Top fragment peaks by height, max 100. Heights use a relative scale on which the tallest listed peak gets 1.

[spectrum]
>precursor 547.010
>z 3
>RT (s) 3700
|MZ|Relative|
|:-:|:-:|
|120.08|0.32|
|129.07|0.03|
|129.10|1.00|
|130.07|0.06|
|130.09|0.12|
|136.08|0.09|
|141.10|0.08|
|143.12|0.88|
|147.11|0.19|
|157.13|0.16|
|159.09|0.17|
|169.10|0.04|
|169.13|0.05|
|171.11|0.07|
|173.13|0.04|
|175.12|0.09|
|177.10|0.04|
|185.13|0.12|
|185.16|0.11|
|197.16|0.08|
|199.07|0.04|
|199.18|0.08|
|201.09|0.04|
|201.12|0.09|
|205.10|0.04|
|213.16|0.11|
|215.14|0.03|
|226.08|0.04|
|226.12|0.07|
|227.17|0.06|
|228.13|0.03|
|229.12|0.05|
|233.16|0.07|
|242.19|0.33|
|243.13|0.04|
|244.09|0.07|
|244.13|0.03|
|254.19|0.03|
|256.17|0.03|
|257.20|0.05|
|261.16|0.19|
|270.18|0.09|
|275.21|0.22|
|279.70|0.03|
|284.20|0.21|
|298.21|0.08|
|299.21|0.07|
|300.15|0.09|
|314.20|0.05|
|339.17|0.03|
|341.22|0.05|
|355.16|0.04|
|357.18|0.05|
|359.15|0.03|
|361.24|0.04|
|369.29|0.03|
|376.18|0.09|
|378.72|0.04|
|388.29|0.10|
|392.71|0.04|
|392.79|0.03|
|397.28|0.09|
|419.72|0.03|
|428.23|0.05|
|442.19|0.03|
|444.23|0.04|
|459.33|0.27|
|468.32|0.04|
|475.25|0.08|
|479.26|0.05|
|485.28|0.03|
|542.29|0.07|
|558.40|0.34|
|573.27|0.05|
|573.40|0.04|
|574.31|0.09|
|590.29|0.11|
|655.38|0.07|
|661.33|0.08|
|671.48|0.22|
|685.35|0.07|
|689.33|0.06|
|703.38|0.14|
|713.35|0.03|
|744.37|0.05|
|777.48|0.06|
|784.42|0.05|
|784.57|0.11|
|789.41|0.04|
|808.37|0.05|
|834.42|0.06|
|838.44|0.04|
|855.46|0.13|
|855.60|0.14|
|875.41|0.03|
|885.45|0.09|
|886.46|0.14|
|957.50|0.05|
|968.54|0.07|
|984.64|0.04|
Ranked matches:
* (+57.02)-LKENLEALLVALKK, probability 80%
Assignments: {"147.11": "y1", "275.21": "y2", "388.29": "y3", "459.33": "y4", "558.40": "y5", "279.70": "y5(2+)", "671.48": "y6", "784.57": "y7", "392.79": "y7(2+)", "855.60": "y8", "984.64": "y9", "171.11": "b1", "299.21": "b2", "542.29": "b4", "655.38": "b5", "784.42": "b6", "392.71": "b6(2+)", "855.46": "b7", "428.23": "b7(2+)", "968.54": "b8", "129.10": "y1-18", "130.09": "y1-17", "257.20": "y2-18", "141.10": "b2-18(2+)", "419.72": "b7-17(2+)", "143.12": "a1", "284.20": "int(LVA)", "298.21": "int(ALL)", "339.17": "int(ENL-18)", "357.18": "int(ENL)", "397.28": "int(ALLV)"}

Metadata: The material is from Escherichia coli. Enzymatic digestion was performed using trypsin. Note that the data were acquired on Q Exactive with HCD fragmentation.